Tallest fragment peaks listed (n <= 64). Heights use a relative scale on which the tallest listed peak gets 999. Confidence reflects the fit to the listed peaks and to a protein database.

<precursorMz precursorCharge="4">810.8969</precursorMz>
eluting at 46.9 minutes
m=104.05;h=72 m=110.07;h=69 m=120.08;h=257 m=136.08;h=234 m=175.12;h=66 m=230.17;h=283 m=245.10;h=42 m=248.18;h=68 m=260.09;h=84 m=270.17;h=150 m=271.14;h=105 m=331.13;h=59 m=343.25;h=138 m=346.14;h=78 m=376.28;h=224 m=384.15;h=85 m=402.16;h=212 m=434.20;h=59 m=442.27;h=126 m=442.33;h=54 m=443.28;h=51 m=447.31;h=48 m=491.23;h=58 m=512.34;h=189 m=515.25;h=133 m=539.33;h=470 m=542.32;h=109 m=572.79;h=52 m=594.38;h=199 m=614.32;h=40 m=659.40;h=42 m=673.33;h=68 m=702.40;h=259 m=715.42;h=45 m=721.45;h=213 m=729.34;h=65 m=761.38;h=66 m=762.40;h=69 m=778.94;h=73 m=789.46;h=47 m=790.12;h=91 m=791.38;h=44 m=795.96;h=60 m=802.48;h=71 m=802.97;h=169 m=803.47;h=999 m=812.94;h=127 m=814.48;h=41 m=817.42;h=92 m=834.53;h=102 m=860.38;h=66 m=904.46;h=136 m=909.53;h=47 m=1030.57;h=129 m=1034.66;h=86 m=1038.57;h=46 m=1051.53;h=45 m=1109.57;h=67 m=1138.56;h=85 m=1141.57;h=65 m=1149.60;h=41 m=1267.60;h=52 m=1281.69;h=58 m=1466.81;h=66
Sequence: SGDAAIVDMVP[+15.9949]GK[+229.1629]PMC[+57.0215]VESFSDYPPLGR
Chance of being right: 0.70
Alternatives: SGDAAIVDMVPGK[+229.1629]PM[+15.9949]C[+57.0215]VESFSDYPPLGR (confidence 0.25)
The fragments leave the site open.
Neutral mass: 3239.558 Da
Fragment assignments (top candidate): 104.05 -> Imm-M; 120.08 -> Imm-F; 136.08 -> Imm-Y; 175.12 -> y(1); 230.17 -> intact tag; 260.09 -> b(3); 270.17 -> y(5)^2; 331.13 -> b(4); 346.14 -> internal-VDM; 384.15 -> b(5)-H2O; 402.16 -> b(5); 512.34 -> internal-GK[+229.1629]P; 515.25 -> b(6); 539.33 -> y(5); 614.32 -> b(7); 702.40 -> y(6); 729.34 -> b(8); 761.38 -> y(18)^3; 817.42 -> y(7); 860.38 -> b(9); 904.46 -> y(8); 1051.53 -> y(9); 1138.56 -> y(10); 1141.57 -> y(18)^2; 1267.60 -> y(11)

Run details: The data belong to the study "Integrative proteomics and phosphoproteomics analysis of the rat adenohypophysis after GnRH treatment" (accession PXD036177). The sample derives from Rattus norvegicus. Sample details: material: adenohypophysis; multiplexed conditions: negative control and GnRH (gonadorelin) treated. The proteins had been digested by trypsin. Instrument used: Q Exactive HF. Fragmentation used: HCD.